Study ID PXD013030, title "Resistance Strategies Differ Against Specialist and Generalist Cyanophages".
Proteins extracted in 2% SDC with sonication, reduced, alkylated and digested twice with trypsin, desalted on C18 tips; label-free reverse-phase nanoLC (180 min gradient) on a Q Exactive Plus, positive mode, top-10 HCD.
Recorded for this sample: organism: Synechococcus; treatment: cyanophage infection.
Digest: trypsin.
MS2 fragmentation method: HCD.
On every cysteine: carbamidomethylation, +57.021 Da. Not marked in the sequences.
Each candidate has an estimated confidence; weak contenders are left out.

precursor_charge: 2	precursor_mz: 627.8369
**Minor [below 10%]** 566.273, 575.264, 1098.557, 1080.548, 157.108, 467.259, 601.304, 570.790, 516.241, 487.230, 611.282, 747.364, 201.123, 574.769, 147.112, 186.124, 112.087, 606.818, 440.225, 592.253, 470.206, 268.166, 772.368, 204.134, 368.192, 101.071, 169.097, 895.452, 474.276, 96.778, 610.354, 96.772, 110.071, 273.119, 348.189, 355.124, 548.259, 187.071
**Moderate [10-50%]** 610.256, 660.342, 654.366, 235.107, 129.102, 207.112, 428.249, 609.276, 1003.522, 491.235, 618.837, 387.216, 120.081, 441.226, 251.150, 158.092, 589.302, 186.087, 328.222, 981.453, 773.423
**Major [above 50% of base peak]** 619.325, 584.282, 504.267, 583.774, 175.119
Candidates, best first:
1. RVNIGNPGSGQR, 90%
Modified residues: none
Theoretical neutral mass: 1253.6589 Da
Share of listed intensity explained: 33%
Cleavages seen: 4 of 11
Order taken from the database: V2-I4, G5-N6, P7-Q11
Fragment matches: [(101.07, "imm. Q"), (112.09, "imm. R-NH3"), (157.11, "y_1-H2O+"), (158.09, "y_1-NH3+"), (175.12, "y_1+"), (273.12, "int. SGQ"), (584.28, "y_6-NH3+"), (601.30, "y_6+"), (619.33, "parent-NH3++"), (654.37, "b_6+"), (772.37, "y_8+"), (1080.55, "b_11+"), (1098.56, "y_11+")]